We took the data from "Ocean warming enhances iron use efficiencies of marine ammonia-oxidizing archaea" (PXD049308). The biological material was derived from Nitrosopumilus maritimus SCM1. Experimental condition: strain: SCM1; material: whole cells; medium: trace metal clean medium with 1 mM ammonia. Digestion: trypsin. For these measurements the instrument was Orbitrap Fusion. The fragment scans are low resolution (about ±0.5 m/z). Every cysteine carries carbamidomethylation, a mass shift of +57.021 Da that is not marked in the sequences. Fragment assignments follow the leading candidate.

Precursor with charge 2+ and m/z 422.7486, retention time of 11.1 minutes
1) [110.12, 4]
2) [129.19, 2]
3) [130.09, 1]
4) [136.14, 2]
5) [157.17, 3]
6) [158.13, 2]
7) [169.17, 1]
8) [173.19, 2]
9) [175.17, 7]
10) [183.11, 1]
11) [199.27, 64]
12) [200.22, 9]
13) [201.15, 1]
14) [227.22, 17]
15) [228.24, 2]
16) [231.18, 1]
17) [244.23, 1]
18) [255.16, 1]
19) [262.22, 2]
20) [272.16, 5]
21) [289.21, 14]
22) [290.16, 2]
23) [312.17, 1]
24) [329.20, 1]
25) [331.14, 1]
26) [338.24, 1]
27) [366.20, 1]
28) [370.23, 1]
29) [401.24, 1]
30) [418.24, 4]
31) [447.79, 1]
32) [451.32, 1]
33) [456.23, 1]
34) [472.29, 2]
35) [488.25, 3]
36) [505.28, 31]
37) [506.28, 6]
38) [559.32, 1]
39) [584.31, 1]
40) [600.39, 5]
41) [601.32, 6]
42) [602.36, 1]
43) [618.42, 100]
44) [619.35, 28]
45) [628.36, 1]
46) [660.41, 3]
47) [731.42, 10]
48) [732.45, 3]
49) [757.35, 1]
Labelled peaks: 175.17 y1, 289.21 y2, 418.24 y3, 505.28 y4, 618.42 y5, 731.42 y6, 227.22 b2, 157.17 y1-H2O, 272.16 y2-NH3, 488.25 y4-NH3, 600.39 y5-H2O, 601.32 y5-NH3, 199.27 a2, 506.28 y4 iso1, 602.36 y5-NH3 iso1, 619.35 y5 iso1, 732.45 y6 iso1
Best hit: LILSENR - 0.99
Modifications: none | Calculated monoisotopic mass: 843.4814 Da | Error: +1.5 ppm | Backbone bonds with an ion: 6 of 6 | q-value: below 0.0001 | Taxon: Nitrosopumilus maritimus | Measured neutral mass: 843.483 Da